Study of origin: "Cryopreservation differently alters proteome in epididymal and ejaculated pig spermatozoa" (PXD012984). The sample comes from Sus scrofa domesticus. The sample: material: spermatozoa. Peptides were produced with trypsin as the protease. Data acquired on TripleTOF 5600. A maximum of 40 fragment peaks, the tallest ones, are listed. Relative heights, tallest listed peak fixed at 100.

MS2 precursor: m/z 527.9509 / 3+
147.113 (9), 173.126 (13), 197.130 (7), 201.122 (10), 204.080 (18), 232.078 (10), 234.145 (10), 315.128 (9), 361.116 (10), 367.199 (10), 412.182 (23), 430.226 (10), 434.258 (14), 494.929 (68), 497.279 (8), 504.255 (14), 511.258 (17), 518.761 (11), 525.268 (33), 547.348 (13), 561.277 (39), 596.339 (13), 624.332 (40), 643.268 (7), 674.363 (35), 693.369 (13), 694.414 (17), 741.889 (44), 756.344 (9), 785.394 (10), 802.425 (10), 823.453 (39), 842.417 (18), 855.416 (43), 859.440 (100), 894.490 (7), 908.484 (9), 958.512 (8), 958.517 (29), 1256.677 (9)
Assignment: VPEANIVGQIGHGYK
Posterior probability: 99%
Could also be: none
Modifications: none
Monoisotopic mass: 1580.8311 Da
Intensity explained: 67%
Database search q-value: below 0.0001
Measured neutral mass: 1580.831 Da
Order not shown by the fragments: A4-N5, G13-Y14
Ion assignments: 147.11 y1; 197.13 b2; 315.13 int(EAN); 367.20 y3; 412.18 int(PEAN); 430.23 y8(2+); 494.93 y14(3+); 504.26 y4; 511.26 b5; 525.27 int(PEANI); 561.28 y5; 596.34 a6; 624.33 b6; 674.36 y6; 693.37 y13(2+); 741.89 y14(2+); 785.39 y7-17; 802.43 y7; 842.42 y8-17; 859.44 y8; 908.48 b9; 958.51 y9; 1256.68 y12